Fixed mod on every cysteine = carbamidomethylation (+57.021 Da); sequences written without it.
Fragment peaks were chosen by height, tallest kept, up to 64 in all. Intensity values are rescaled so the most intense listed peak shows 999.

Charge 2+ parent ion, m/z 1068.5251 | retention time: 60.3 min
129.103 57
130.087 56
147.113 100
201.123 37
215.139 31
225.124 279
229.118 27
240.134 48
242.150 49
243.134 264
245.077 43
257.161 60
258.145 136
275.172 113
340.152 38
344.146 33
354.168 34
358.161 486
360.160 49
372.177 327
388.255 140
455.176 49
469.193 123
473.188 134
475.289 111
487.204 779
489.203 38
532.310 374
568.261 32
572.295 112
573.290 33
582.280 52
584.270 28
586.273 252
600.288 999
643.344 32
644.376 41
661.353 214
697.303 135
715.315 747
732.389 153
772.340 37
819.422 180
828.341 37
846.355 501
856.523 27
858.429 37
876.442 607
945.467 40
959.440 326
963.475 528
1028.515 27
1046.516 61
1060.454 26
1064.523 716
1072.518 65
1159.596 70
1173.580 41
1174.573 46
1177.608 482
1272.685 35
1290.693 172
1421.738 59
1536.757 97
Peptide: [Acetyl]-SLEDIDMLLTSGSAEGSLQK
P(correct): 99%
Other possibilities: none
Mods: acetylation on the N-terminus
Elemental formula: C89H150N22O36S
Explained intensity: 94%
Bonds covered: 18 of 19
Protein: Outer dynein arm-docking complex subunit 4 (ODAD4, Q96NG3)
Location: 277-296
Organism: Homo sapiens
Measured neutral mass: 2135.036 Da
Annotation:
mz,ion
147.113,y1 +K
275.172,y2 +Q
388.255,y3 +L
475.289,y4 +S
532.310,y5 +G
661.353,y6 +E
732.389,y7 +A
819.422,y8 +S
876.442,y9 +G
963.475,y10 +S
1064.523,y11 +T
1177.608,y12 +L
1290.693,y13 +L
1421.738,y14 +M
1536.757,y15 +D
243.134,b2 +[Acetyl]-SL
372.177,b3 +E
487.204,b4 +D
600.288,b5 +I
715.315,b6 +D
846.355,b7 +M
959.440,b8 +L
1072.518,b9 +L
1173.580,b10 +T
129.103,y1-H2O
130.087,y1-NH3
257.161,y2-H2O
258.145,y2-NH3
643.344,y6-H2O
858.429,y9-H2O
945.467,y10-H2O
1046.516,y11-H2O
1159.596,y12-H2O
1272.685,y13-H2O
225.124,b2-H2O
354.168,b3-H2O
469.193,b4-H2O
582.280,b5-H2O
697.303,b6-H2O
828.341,b7-H2O
215.139,a2
572.295,a5
201.123,internal-SL
229.118,internal-DI
242.150,internal-LQ
245.077,internal-ED
340.152,internal-LED-H2O
344.146,internal-DID
358.161,internal-LED
360.160,internal-IDM
473.188,internal-EDID
1174.573,b10 M+1

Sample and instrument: The sample was sourced from Homo sapiens. Protease used: trypsin. Tandem mass spectra were obtained by HCD.